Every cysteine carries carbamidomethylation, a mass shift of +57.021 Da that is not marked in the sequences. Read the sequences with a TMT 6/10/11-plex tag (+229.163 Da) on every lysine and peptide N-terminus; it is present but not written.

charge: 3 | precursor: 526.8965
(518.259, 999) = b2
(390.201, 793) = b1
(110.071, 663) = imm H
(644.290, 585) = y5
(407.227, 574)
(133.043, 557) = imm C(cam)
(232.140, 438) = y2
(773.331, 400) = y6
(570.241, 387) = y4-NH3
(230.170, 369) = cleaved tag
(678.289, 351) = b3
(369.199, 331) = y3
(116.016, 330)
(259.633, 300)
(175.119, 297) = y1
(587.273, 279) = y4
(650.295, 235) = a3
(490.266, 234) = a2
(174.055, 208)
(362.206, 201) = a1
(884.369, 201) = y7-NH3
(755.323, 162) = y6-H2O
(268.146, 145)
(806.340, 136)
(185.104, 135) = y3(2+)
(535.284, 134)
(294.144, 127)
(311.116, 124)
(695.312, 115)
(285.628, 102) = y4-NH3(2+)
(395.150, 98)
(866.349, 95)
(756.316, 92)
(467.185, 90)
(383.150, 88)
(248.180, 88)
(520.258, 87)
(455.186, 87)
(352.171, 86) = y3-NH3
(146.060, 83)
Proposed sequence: CQCQEGW[Dioxidation]HGR (prob. 90%)
PTMs: dioxidation on W7; Precursor mass error: +0.7 ppm; Matched intensity: 72%; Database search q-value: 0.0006; From protein: Wnt inhibitory factor 1 (WIF1, Q9Y5W5); Location: 326-335; Observed mass: 1577.668 Da; Residues the ladder does not order: none

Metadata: This sample is of Homo sapiens origin. The study characterizes the vitreous proteome and phosphoproteome of patients with idiopathic epiretinal membrane, compared with patients with idiopathic macular hole as controls, to find fibrosis-related biomarkers and therapeutic targets. Samples were TMT-labelled and pooled, with parallel reaction monitoring used for verification. Recorded for this sample: material: vitreous humor. Proteins were subjected to digestion with trypsin. Spectra from Orbitrap Exploris 480, fragmentation method HCD.